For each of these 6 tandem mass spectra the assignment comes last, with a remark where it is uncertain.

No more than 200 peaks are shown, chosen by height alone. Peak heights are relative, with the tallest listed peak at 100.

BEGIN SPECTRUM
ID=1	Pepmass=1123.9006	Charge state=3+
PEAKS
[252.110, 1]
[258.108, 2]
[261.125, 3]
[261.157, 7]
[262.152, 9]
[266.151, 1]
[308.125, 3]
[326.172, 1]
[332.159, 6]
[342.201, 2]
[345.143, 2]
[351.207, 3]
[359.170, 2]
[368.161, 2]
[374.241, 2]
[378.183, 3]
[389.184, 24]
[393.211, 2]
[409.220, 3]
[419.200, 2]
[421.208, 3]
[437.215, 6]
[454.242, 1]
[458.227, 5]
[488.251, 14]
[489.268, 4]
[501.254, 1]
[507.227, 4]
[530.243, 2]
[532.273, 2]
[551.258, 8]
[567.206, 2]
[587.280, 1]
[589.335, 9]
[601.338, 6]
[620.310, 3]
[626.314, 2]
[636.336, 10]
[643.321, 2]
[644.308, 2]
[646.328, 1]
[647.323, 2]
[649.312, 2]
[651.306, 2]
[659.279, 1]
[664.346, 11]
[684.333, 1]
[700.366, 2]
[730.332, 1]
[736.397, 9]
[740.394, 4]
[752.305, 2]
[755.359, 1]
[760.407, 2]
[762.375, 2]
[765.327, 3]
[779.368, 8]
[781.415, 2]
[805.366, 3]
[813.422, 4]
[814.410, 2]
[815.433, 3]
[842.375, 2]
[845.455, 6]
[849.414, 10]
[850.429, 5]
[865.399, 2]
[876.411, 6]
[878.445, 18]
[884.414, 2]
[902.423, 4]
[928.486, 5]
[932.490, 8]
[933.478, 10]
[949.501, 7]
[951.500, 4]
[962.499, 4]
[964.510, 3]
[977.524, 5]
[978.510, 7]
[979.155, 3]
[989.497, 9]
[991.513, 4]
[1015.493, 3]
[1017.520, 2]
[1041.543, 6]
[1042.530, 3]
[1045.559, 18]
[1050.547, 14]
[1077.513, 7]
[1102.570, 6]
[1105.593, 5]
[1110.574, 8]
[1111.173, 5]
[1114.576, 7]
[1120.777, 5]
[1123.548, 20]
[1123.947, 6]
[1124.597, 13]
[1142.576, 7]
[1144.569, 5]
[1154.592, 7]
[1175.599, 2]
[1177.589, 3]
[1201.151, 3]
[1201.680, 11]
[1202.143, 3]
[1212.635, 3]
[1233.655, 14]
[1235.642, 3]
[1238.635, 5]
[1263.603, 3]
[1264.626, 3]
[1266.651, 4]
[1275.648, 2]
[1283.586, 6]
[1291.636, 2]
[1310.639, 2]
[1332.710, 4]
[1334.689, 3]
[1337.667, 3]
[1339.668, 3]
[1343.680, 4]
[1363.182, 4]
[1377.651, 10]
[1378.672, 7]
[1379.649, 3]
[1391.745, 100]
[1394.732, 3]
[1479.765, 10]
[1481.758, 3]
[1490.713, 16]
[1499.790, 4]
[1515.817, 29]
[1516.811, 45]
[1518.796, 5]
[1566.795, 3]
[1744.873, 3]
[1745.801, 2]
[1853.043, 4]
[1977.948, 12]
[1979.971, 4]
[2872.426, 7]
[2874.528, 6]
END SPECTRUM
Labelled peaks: 261.157 is y2 +NK; 374.241 is y3 +I; 589.335 is y5 +TN; 736.397 is y6 +F; 977.524 is y8 +QL; 489.268 is y8²⁺; 1105.593 is y9 +Q; 1233.655 is y10 +Q; 1332.710 is y11 +V; 1516.811 is y13 +PS; 458.227 is b4; 805.366 is b7 +PSY; 876.411 is b8 +A; 989.497 is b9 +L; 1175.599 is b11 +SV; 1377.651 is b13 +SD; 1499.790 is y13-NH3; 1238.635 is y22-H2O²⁺
Ranking:
* ISQEPSYALSVSDFTDLPSVQQQLFTNINK, high
PTMs: none
Elemental formula: C150H233N37O51
Calculated monoisotopic mass: 3368.6776 Da
Matched intensity: 17%

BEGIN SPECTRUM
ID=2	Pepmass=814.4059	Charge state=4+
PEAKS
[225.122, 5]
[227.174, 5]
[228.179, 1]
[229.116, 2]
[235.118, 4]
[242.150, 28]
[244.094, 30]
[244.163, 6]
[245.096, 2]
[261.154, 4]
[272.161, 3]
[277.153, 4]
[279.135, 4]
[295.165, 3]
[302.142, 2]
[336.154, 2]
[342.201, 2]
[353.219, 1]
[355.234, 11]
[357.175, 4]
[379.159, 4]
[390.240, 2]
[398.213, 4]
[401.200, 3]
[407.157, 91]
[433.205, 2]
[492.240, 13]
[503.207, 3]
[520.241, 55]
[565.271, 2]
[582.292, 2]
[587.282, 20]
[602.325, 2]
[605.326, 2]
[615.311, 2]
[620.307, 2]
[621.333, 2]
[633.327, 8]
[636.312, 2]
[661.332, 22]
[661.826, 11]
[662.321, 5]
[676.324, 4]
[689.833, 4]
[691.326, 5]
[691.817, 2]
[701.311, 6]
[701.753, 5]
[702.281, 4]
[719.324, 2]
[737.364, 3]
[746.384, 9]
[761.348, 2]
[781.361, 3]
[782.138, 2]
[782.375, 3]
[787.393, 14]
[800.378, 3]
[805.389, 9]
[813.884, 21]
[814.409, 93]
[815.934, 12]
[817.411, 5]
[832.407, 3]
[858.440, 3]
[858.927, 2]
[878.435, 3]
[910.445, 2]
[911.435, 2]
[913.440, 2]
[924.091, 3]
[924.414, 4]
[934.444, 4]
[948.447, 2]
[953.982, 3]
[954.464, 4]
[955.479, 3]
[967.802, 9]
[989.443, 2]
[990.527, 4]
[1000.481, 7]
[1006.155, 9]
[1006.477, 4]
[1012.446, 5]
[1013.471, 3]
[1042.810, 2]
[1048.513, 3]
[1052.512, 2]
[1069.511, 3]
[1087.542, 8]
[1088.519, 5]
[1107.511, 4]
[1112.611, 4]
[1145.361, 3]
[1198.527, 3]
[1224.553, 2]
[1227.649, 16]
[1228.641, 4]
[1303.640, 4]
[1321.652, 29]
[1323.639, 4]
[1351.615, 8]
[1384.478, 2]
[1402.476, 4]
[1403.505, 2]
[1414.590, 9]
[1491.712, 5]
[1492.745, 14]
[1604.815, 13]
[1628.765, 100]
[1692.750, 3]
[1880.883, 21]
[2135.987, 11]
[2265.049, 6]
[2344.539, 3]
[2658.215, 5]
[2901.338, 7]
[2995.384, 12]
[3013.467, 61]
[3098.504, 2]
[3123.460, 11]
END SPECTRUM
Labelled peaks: 261.154 is y3 +GGK; 398.213 is y4 +H; 701.311 is y7 +SSE; 800.378 is y8 +V; 1087.542 is y11 +SSL; 1321.652 is y13 +PH; 661.332 is y13²⁺; 746.384 is y15²⁺ +GL; 1604.815 is y16 +I; 953.982 is y19²⁺ +SSQ; 636.312 is y19³⁺; 2135.987 is y22 +GGD; 2265.049 is y23 +E; 3013.467 is y29; 242.150 is b2 +IQ; 355.234 is b3 +L; 990.527 is b8; 782.375 is y8-H2O; 492.240 is y10-NH3²⁺; 1069.511 is y11-H2O; 1303.640 is y13-H2O; 737.364 is y15-H2O²⁺; 858.440 is y17-NH3²⁺; 2995.384 is y29-H2O; 3123.460 is y30-H2O; 225.122 is b2-NH3; 814.409 is p⁴⁺; 244.094 is int. EGG; 621.333 is int. PHSSLV; 245.096 is int. EGG+i
Ranking:
* IQLLQHEQEGGDSSQIGLPHSSLVSSEHGGK, high
PTMs: none
Elemental formula: C137H220N42O50
Calculated monoisotopic mass: 3253.5963 Da
Matched intensity: 38%

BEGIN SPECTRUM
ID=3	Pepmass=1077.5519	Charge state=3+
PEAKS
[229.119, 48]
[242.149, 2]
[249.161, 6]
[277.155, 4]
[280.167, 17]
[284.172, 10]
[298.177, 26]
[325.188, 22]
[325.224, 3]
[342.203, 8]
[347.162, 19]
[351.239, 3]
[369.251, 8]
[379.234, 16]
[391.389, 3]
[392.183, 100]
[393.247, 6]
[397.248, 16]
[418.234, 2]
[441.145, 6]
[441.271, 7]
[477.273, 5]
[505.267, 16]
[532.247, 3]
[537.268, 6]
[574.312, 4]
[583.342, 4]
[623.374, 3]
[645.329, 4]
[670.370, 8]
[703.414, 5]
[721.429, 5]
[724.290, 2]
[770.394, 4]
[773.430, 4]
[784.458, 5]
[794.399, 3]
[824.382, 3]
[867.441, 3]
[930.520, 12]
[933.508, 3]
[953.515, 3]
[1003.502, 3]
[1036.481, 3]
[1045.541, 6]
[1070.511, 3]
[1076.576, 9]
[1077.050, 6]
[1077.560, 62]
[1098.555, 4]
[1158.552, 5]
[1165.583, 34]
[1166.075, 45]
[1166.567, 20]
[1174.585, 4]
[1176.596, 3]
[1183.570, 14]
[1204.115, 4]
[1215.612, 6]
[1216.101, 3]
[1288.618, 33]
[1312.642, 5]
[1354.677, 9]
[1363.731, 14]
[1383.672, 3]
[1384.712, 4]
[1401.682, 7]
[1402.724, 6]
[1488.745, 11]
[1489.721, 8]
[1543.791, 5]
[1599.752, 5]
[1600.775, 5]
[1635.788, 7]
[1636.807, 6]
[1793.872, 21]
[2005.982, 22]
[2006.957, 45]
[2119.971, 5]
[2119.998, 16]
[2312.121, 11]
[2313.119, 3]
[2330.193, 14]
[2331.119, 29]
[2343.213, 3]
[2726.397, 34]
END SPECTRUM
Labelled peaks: 284.172 is y2 +HK; 397.248 is y3 +I; 583.342 is y4 +W; 670.370 is y5 +S; 930.520 is y7 +FL; 1045.541 is y8 +D; 1174.585 is y9 +E; 1288.618 is y10 +N; 1488.745 is y12 +SI; 1635.788 is y13 +F; 1793.872 is y15 +GT; 2005.982 is y17 +PD; 1003.502 is y17²⁺; 2119.998 is y18 +N; 2330.193 is y20 +PI; 1165.583 is y20²⁺; 2726.397 is y24; 229.119 is b2 +DI; 392.183 is b3 +Y; 505.267 is b4 +L; 1384.712 is y11-NH3; 2312.121 is y20-H2O; 1354.677 is y24-H2O²⁺; 477.273 is a4; 1077.560 is p³⁺; 249.161 is int. IY-CO; 277.155 is int. IY; 280.167 is int. PVT-H2O; 298.177 is int. PVT; 325.188 is int. PIN; 537.268 is int. PINPD; 1166.075 is y20²⁺+i; 1166.567 is y20²⁺+2i; 2313.119 is y20-H2O+i
Ranking:
* DIYLPVTVPINPDGTFSINEDFLSWIHK, very high
PTMs: none
Elemental formula: C152H224N34O44
Calculated monoisotopic mass: 3229.6336 Da
Matched intensity: 66%

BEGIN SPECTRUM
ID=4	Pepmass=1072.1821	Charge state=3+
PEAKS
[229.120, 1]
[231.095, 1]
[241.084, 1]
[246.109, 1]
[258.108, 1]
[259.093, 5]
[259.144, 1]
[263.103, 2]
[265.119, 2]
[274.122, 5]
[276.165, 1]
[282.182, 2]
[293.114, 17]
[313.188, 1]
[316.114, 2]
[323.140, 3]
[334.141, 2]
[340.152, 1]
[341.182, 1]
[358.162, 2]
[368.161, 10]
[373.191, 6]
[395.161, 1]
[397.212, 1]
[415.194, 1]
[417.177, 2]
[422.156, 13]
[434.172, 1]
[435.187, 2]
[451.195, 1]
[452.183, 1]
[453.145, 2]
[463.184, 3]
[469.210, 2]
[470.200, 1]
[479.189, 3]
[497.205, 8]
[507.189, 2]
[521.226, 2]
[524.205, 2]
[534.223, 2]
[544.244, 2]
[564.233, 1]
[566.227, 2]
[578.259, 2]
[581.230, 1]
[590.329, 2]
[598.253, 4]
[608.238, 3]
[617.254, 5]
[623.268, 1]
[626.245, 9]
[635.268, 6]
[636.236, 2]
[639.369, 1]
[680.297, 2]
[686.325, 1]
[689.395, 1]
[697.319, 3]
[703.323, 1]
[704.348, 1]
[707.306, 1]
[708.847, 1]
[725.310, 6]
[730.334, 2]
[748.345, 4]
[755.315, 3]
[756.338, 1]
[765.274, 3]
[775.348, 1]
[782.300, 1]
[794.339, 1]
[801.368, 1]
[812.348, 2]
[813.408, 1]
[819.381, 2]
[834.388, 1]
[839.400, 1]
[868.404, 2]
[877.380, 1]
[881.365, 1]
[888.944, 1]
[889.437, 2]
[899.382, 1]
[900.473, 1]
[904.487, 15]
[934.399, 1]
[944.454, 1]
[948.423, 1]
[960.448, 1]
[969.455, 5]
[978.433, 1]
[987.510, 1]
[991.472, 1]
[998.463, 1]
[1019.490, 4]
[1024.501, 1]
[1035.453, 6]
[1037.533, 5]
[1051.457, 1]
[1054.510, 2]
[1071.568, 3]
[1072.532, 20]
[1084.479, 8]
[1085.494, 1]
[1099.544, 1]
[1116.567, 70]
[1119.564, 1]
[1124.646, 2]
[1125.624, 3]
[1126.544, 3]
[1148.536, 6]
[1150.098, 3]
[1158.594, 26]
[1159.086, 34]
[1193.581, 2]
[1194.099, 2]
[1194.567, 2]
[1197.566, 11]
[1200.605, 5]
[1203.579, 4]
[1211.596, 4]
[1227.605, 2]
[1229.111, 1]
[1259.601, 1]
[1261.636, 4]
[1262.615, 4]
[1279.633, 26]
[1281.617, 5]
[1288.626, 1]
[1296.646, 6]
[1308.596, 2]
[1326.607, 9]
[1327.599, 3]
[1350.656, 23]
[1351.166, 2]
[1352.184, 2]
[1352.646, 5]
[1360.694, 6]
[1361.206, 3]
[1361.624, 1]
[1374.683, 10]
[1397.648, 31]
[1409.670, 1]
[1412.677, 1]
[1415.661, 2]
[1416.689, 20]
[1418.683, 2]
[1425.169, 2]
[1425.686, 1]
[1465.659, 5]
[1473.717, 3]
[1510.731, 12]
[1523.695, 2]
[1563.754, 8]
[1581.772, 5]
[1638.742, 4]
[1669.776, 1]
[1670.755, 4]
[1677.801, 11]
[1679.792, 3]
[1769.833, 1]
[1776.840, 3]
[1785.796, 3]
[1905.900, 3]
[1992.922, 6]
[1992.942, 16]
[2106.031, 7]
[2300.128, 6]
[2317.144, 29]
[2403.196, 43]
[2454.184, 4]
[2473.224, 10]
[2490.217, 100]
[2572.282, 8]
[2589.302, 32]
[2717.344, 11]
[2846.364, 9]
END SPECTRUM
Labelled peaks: 276.165 is y2 +TR; 590.329 is y5 +NSL; 689.395 is y6 +V; 904.487 is y8 +NT; 1116.567 is y10 +PD; 1279.633 is y11 +Y; 1416.689 is y12 +H; 708.847 is y12²⁺; 1563.754 is y13 +F; 1677.801 is y14 +N; 839.400 is y14²⁺; 888.944 is y15²⁺ +V; 1905.900 is y16 +E; 1992.942 is y17 +S; 2106.031 is y18 +L; 1158.594 is y20²⁺ +PL; 2403.196 is y21 +S; 2490.217 is y22 +S; 2589.302 is y23 +V; 368.161 is b3 +GFY; 497.205 is b4 +E; 626.245 is b5 +E; 725.310 is b6 +V; 812.348 is b7 +S; 899.382 is b8 +S; 259.144 is y2-NH3; 1099.544 is y10-NH3; 1262.615 is y11-NH3; 944.454 is y16-H2O²⁺; 1193.581 is y21-NH3²⁺; 2473.224 is y22-NH3; 2572.282 is y23-NH3; 1350.656 is y24-H2O²⁺; 479.189 is b4-H2O; 608.238 is b5-H2O; 707.306 is b6-H2O; 794.339 is b7-H2O; 881.365 is b8-H2O; 978.433 is b9-H2O; 1361.624 is b24-NH3²⁺; 469.210 is a4; 598.253 is a5; 697.319 is a6; 229.120 is int. EV; 241.084 is int. EE-H2O; 259.093 is int. EE; 265.119 is int. YE-CO; 293.114 is int. YE; 340.152 is int. EEV-H2O; 358.162 is int. EEV; 422.156 is int. YEE; 521.226 is int. YEEV; 639.369 is int. PLLSEV; 1159.086 is y20²⁺+i; 1351.166 is y24-H2O²⁺+i
Ranking:
* GFYEEVSSPLLSEVNFHYPDNTVNSLTR, very high
PTMs: none
Elemental formula: C144H212N36O48
Calculated monoisotopic mass: 3213.5255 Da
Matched intensity: 58%

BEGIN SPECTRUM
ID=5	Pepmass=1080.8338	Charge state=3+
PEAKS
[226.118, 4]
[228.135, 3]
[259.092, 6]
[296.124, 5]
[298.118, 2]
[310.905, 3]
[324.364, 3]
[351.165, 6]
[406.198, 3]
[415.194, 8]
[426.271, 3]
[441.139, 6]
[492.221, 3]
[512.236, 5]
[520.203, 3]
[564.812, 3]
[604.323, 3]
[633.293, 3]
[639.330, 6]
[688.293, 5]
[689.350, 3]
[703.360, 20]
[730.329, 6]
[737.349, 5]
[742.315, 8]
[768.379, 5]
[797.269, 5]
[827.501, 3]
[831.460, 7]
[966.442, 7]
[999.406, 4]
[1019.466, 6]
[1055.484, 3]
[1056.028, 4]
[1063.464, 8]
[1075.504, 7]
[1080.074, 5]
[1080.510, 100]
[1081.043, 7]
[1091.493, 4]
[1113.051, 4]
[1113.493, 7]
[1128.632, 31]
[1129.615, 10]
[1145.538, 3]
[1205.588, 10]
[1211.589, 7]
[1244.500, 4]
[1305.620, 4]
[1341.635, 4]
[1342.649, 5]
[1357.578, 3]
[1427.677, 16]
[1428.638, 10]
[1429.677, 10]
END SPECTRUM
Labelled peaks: 406.198 is y4; 703.360 is y7 +PTV; 831.460 is y8 +K; 1128.632 is y11 +PTV; 564.812 is y11²⁺; 1113.051 is y21²⁺; 1341.635 is y26²⁺; 226.118 is b2 +QP; 296.124 is b3-NH3; 999.406 is b10-NH3; 1244.500 is b12-H2O; 1357.578 is b13-H2O; 426.271 is int. PTVK
Ranking:
* QPSMDDSAALDMLSSDFSDVPTVKPTVSDGK, low

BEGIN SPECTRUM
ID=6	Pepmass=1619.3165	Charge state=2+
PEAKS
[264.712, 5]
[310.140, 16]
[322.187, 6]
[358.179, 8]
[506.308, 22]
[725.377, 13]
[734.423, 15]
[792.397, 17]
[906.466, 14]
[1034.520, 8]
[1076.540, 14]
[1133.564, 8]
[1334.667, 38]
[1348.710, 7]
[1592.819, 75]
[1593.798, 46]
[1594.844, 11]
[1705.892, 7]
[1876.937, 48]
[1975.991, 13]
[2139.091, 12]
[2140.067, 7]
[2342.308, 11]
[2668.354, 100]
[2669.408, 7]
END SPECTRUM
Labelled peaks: 322.187 is y2 +FR; 506.308 is y4 +AI; 734.423 is y6 +ID; 906.466 is y8 +GD; 1034.520 is y9 +Q; 1348.710 is y12 +NTV; 1592.819 is y14 +PF; 1705.892 is y15 +L; 1876.937 is y17 +GN; 1975.991 is y18 +V; 2139.091 is y19 +Y; 2668.354 is y24; 1334.667 is y24²⁺; 358.179 is int. PPY
Ranking:
* ELPTEPPYTAYVGNLPFNTVQGDIDAIFR, high
PTMs: none
Elemental formula: C149H221N35O46
Calculated monoisotopic mass: 3236.6030 Da
Matched intensity: 71%

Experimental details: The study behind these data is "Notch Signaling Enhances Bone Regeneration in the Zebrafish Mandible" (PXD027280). This one is from Danio rerio. Digestion was done with trypsin. The data come from Q Exactive HF. These are deconvoluted peaks, so an ion of higher charge, the precursor included, can appear at its 1+ m/z.